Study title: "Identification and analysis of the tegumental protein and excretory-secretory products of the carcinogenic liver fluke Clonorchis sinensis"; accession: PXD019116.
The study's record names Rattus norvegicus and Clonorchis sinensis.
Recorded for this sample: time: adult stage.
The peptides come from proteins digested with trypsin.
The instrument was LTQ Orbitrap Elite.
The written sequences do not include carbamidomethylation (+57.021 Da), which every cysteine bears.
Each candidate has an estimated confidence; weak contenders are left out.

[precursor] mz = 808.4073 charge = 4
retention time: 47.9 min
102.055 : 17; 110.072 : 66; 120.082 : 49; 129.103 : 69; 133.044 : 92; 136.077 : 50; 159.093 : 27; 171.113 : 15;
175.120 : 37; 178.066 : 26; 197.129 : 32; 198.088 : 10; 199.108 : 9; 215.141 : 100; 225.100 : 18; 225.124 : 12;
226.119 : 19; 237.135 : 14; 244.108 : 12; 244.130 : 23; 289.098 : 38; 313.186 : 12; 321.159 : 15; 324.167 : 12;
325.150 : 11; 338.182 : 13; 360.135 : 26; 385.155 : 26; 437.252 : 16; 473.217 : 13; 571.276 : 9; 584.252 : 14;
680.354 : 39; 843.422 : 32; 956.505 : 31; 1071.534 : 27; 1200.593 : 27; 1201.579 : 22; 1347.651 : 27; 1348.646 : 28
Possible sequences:
1. ELCQAIVHSFPTGSIDKFEDIYGWVYR [highly likely]
Mods: only the fixed ones
Intensity explained: 82%
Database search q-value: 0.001
Order not shown by the fragments: E1-K17, G23-W24
Ion assignments: 215.141 (a2); 133.044 (immonium C(cam)); 110.072 (immonium H); 136.077 (immonium Y); 120.082 (immonium F); 680.354 (y5); 289.098 (CQ internal); 175.120 (y1); 843.422 (y6); 956.505 (y7); 1348.646 (y10+i); 1200.593 (y9); 1071.534 (y8); 1347.651 (y10); 159.093 (immonium W); 385.155 (b3-18); 360.135 (CQA internal); 244.130 (DK internal); 225.100 (HS internal); 102.055 (a1); 437.252 (y3); 321.159 (y2-17); 171.113 (PT-28 internal); 584.252 (b5-18); 237.135 (VH internal); 473.217 (LCQA internal); 338.182 (y2); 244.108 (GW internal); 225.124 (b2-18); 324.167 (VHS internal); 199.108 (PT internal); 571.276 (PTGSID internal)